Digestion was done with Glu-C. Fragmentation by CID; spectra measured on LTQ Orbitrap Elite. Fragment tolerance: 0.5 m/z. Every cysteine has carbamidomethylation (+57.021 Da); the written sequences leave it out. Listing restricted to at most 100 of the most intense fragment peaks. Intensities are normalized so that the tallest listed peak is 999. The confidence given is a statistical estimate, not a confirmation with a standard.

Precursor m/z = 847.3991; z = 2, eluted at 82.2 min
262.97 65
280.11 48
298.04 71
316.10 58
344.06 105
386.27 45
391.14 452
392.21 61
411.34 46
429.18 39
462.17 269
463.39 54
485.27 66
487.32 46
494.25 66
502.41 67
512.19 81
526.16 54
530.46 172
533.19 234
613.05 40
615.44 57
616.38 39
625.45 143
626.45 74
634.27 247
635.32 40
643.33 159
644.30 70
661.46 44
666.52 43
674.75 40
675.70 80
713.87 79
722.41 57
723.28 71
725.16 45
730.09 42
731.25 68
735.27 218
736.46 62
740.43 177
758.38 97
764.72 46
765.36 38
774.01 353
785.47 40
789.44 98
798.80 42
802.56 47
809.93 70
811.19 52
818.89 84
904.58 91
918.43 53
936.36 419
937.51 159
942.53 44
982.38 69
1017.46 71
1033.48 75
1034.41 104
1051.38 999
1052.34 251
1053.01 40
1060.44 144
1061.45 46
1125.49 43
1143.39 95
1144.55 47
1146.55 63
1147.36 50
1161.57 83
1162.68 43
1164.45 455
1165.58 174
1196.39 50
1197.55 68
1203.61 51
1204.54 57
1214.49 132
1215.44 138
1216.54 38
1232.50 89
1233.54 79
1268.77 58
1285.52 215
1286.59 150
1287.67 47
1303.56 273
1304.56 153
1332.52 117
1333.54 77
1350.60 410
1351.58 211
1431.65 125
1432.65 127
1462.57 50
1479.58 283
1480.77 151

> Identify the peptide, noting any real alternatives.
- TIEWLDSNTTAAKDE 0.99

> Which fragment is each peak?
- 262.97: y2
- 316.10: a3
- 344.06: b3
- 391.14: y3
- 392.21: y3 isotope
- 462.17: y4
- 512.19: b4-H2O
- 526.16: y10++
- 533.19: y5
- 634.27: y6
- 635.32: y6 isotope
- 643.33: b5
- 644.30: b5 isotope
- 675.70: y12++
- 735.27: y7
- 736.46: y7 isotope
- 740.43: y13++ or b6-H2O
- 758.38: b6
- 774.01: b14++
- 918.43: y9-H2O
- 936.36: y9
- 937.51: y9 isotope
- 1033.48: y10-H2O
- 1034.41: y10-NH3
- 1051.38: y10
- 1052.34: y10 isotope
- 1060.44: b9
- 1061.45: b9 isotope
- 1143.39: b10-H2O
- 1146.55: y11-H2O
- 1147.36: y11-H2O isotope
- 1161.57: b10
- 1162.68: b10 isotope
- 1164.45: y11
- 1165.58: y11 isotope
- 1204.54: a11
- 1214.49: b11-H2O
- 1215.44: b11-NH3
- 1216.54: b11-NH3 isotope
- 1232.50: b11
- 1233.54: b11 isotope
- 1285.52: b12-H2O
- 1303.56: b12
- 1304.56: b12 isotope
- 1332.52: y12-H2O
- 1350.60: y12
- 1351.58: y12 isotope
- 1431.65: b13
- 1432.65: b13 isotope
- 1462.57: y13-NH3
- 1479.58: y13
- 1480.77: y13 isotope

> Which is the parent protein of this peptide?
Probable heat shock protein ssa2 (ssa2, O59855), residues 575 to 589.

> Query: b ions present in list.
b3, b5, b6, b9, b10, b11, b12, b13 and b14.